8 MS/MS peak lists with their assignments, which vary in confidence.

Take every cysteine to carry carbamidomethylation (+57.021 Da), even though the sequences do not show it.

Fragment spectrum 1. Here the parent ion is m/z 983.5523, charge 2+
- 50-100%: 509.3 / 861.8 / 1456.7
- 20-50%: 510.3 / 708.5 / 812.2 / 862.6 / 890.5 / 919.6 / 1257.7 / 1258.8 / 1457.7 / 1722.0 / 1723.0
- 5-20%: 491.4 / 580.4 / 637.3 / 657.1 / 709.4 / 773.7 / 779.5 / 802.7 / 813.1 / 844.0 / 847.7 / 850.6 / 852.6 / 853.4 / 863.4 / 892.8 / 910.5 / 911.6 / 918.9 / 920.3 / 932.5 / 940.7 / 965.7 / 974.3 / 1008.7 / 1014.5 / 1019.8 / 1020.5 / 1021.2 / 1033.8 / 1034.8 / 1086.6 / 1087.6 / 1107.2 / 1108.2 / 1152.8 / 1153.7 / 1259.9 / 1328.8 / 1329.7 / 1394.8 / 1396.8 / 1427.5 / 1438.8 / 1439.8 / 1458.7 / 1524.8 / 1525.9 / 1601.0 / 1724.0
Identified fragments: y9 = 847.7; y13 = 1257.7; y17 = 1601.0; y18²⁺ = 850.6; b6 = 580.4; b7 = 708.5; b17²⁺ = 812.2; b18 = 1722.0; b18²⁺ = 861.8; precursor-H2O²⁺ = 974.3; b7 M+1 = 709.4; y13 M+1 = 1258.8; b18 M+1 = 1723.0
Peptide candidates:
* KHVASGKPLAEFTGGAAVPK with an M+1 precursor (0.50)

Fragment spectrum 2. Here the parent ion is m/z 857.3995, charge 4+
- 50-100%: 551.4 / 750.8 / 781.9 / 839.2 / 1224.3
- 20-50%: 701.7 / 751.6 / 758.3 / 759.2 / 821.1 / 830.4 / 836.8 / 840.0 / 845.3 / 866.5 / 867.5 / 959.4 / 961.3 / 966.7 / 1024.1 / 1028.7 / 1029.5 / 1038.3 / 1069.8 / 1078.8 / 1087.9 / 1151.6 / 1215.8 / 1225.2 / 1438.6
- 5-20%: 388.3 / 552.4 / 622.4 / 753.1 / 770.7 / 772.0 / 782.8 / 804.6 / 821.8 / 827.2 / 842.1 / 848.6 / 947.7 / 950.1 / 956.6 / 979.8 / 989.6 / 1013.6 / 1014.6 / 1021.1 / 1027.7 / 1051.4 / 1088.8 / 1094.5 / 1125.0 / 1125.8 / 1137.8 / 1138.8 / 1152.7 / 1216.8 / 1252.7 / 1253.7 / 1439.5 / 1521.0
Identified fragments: y3 = 388.3; y4 = 551.4; y5 = 622.4; y7 = 866.5; y8 = 979.8; y9 = 1094.5; y10 = 1151.6; y11 = 1252.7; y15²⁺ = 836.8; y17²⁺ = 961.3; y27³⁺ = 1024.1; b14²⁺ = 827.2; b17²⁺ = 956.6; b18²⁺ = 1038.3; b19²⁺ = 1087.9; b22²⁺ = 1224.3; b26²⁺ = 1438.6; y7-H2O = 848.6; y4 M+1 = 552.4; y7 M+1 = 867.5; y10 M+1 = 1152.7; y11 M+1 = 1253.7
Peptide candidates:
* ELNPDIKDFDASCFTGTYVTGDIDEAYLQK with an M+1 precursor (0.95)
Modifications: only the fixed ones | Theoretical neutral mass: 3424.5657 Da | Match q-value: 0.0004 | Protein match: amidophosphoribosyltransferase (CHLRE_05g234638v5, A0A2K3DSL4)

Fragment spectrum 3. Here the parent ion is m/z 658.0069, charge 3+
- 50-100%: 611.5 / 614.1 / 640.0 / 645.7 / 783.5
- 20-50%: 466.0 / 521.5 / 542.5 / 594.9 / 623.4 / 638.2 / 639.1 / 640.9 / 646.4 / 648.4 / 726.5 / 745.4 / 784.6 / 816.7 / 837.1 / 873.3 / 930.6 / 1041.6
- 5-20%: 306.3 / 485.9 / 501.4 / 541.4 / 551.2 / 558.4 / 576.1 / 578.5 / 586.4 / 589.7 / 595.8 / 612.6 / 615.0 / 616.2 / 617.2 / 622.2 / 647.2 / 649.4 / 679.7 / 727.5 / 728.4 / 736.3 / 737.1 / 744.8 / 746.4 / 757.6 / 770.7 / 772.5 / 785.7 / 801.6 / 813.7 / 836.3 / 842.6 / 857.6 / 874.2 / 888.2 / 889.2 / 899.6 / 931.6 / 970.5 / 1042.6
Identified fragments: y5 = 611.5; y6 = 726.5; y7 = 783.5; y8 = 930.6; y8²⁺ = 466.0; y9²⁺ = 501.4; y12²⁺ = 614.1; b7 = 745.4; b10 = 970.5; b10²⁺ = 485.9; b11 = 1041.6; b11²⁺ = 521.5; b12²⁺ = 594.9; b13²⁺ = 623.4; b17²⁺ = 842.6; y5 M+1 = 612.6; y6 M+1 = 727.5; b7 M+1 = 746.4; y7 M+1 = 784.6; y8 M+1 = 931.6; b11 M+1 = 1042.6
Peptide candidates:
* DALAENMPGAAFGDPLLIR with an M+1 precursor (0.99)
Modifications: none | Theoretical neutral mass: 1969.9931 Da | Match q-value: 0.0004 | Protein match: ubiquitinyl hydrolase 1 (CHLRE_07g336200v5, A0A2K3DKA3)

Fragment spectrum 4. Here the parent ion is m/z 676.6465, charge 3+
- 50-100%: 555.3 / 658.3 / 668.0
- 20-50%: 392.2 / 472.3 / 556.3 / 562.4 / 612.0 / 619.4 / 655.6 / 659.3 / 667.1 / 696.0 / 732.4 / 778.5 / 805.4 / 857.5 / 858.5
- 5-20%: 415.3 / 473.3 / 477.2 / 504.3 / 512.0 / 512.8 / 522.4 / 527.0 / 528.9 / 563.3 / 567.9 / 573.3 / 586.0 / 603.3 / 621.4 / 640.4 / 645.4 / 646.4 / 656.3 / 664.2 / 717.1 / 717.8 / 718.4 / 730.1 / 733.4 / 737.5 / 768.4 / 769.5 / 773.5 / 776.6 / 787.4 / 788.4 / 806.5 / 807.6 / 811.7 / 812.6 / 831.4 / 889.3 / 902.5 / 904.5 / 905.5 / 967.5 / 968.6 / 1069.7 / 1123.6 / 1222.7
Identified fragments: y4 = 415.3; y5 = 472.3; y6 = 619.4; y7 = 718.4; y8 = 805.4; y9 = 904.5; b5 = 504.3; b9 = 889.3; b10²⁺ = 527.0; b11 = 1123.6; b11²⁺ = 562.4; b12 = 1222.7; b12²⁺ = 612.0; b13²⁺ = 655.6; b15²⁺ = 778.5; y8-H2O = 787.4; b13-H2O²⁺ = 646.4; b14-H2O²⁺ = 696.0; y5 M+1 = 473.3; y9 M+1 = 905.5
Peptide candidates:
* MPSTSADAQYAVSVM(ox)GPNGK with an M+1 precursor (0.90)
Modifications: oxidation on M15 | Theoretical neutral mass: 2025.9136 Da | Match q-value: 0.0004

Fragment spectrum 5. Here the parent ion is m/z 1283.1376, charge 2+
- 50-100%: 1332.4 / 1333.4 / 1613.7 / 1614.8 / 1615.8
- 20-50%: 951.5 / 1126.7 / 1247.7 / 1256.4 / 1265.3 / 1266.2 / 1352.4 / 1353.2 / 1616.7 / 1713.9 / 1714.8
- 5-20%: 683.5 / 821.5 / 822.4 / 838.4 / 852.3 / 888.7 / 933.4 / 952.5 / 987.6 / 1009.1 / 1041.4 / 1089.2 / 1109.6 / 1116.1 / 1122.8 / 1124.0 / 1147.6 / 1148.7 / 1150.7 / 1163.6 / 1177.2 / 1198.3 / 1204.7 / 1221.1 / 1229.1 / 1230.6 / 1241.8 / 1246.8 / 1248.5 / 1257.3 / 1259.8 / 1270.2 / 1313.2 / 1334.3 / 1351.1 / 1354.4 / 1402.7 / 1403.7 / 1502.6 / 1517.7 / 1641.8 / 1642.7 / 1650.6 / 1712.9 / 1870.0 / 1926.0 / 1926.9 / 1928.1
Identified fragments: y7 = 683.5; y17 = 1613.7; y18 = 1712.9; y21 = 1926.0; b9 = 852.3; b10 = 951.5; b12 = 1163.6; b10-H2O = 933.4; b17-H2O = 1650.6; b10 M+1 = 952.5
Peptide candidates:
* YGYAALGGVVPDGGEMMAAAGPAAVLR with an M+1 precursor (0.45)

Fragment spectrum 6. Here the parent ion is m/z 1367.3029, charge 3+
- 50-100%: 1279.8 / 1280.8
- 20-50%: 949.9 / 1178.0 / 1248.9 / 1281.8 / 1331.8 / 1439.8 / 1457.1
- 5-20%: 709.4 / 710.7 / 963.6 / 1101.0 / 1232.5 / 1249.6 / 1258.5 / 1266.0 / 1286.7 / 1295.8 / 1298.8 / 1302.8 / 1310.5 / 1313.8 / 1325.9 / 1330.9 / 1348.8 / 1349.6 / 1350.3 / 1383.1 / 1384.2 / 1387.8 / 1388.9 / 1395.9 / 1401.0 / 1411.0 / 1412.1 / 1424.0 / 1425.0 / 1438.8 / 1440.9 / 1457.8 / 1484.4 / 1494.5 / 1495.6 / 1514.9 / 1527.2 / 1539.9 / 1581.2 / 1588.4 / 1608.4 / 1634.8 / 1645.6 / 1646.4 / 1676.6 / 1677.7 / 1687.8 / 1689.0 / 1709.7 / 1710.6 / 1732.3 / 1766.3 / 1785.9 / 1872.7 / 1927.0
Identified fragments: y11 = 1295.8; y12 = 1425.0; y13 = 1539.9; y17²⁺ = 963.6; y26²⁺ = 1457.1; y29²⁺ = 1645.6; y30²⁺ = 1709.7; y31²⁺ = 1766.3; b11 = 1258.5; y14-H2O or b14-H2O = 1634.8
Peptide candidates:
* ELNPDIKDFDASCFTGTYVTGDIDEAYLQKLEMSGR with an M+1 precursor (0.65)
* ELNPDIKDFDASCFTGTYVTGDIDEAYLQ(deam)KLEMSGR (0.25)
The 1 Da shift has two readings: isotope or deamidation.
Protein match: amidophosphoribosyltransferase (CHLRE_05g234638v5, A0A2K3DSL4)

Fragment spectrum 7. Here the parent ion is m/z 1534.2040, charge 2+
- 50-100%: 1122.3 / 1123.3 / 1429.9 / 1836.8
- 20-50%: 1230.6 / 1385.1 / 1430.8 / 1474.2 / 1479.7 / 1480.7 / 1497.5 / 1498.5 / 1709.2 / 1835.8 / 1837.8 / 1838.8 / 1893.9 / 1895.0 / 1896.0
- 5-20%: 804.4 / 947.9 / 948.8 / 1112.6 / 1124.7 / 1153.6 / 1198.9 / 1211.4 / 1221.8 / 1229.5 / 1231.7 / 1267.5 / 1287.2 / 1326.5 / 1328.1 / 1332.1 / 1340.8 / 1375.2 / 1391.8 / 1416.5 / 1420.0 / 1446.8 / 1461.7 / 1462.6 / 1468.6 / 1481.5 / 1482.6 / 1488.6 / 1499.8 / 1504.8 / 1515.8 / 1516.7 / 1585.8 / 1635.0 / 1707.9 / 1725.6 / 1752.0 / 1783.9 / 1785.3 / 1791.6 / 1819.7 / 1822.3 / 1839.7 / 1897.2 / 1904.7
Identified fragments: y8 = 1153.6; y11 = 1479.7; y15 = 1835.8; y19²⁺ = 1122.3; b12 = 1229.5; b13 = 1326.5; b16 = 1585.8; y11-H2O = 1461.7; b12-H2O = 1211.4; b19-H2O = 1893.9; y11-H2O M+1 = 1462.6; b19-H2O M+1 = 1895.0
Peptide candidates:
* TDTACTATPPNVPATSNVLACDWYPWR with an M+3 precursor (0.55)
* TDTACTATPPNVPATSN(deam)VLACDWYPWR with an M+2 precursor (0.05)
The 1 Da shift has two readings: isotope or deamidation.

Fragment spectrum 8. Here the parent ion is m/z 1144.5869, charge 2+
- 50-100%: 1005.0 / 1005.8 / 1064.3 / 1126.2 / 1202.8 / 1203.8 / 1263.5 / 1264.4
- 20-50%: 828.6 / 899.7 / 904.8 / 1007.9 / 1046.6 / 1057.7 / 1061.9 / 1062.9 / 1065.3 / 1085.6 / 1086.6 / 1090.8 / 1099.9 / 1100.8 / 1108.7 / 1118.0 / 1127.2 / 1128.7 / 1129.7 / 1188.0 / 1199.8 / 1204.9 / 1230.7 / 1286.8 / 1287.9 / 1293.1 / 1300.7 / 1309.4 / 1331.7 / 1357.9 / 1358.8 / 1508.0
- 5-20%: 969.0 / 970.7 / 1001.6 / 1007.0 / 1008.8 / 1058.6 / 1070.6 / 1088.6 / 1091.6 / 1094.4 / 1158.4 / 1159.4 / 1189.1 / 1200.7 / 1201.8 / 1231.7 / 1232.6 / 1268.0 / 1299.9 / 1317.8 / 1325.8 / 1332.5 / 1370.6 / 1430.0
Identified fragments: y10 = 828.6; y11 = 899.7; y12 = 970.7; y13 = 1057.7; y14 = 1128.7; y15 = 1199.8; y16 = 1286.8; y17 = 1357.9; b12 = 1001.6; b13 = 1088.6; b15 = 1230.7; b16 = 1317.8; b13-H2O = 1070.6; y13 M+1 = 1058.6; y15 M+1 = 1200.7; b15 M+1 = 1231.7; y16 M+1 = 1287.9; y17 M+1 = 1358.8
Peptide candidates:
* GDATATAEAAAASAASAAAAAALAAAAK with an M+1 precursor (0.35)

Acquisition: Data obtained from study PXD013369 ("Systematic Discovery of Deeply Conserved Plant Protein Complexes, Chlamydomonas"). This sample is of Chlamydomonas reinhardtii origin. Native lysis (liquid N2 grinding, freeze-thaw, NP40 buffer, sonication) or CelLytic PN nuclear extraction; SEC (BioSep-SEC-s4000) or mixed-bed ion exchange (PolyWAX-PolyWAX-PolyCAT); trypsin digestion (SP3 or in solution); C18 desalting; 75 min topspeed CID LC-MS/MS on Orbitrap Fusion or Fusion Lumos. enzyme=trypsin. Expect fragment mass errors of up to 0.5 m/z.